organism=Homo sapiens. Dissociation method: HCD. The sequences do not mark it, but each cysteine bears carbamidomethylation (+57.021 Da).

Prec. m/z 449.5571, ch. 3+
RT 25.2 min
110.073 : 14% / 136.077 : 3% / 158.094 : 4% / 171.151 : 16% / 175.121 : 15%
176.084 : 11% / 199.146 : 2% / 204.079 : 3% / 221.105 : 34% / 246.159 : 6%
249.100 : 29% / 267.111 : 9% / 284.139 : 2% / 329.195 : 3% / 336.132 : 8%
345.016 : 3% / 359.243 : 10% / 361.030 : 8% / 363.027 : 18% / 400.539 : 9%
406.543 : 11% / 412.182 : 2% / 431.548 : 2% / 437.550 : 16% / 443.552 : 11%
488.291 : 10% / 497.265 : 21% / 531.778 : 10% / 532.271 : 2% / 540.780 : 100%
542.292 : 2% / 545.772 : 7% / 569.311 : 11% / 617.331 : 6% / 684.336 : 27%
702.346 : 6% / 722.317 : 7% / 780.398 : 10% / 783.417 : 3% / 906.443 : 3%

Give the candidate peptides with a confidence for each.
EHSGRYEELAR
Probability: 99%

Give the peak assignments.
Imm-H (110.07), Imm-Y (136.08), y1-NH3 (158.09), y1 (175.12), y2 (246.16), b2-H2O (249.10), b2 (267.11), b5++ (284.14), b3-H2O (336.13), y3 (359.24), y10+++ (406.54), parent-H2O+++ (443.55), y4 (488.29), y8++ (497.27), y9-H2O++ (531.78), y9-NH3++ (532.27), y9++ (540.78), y5 (617.33), y6 (780.40)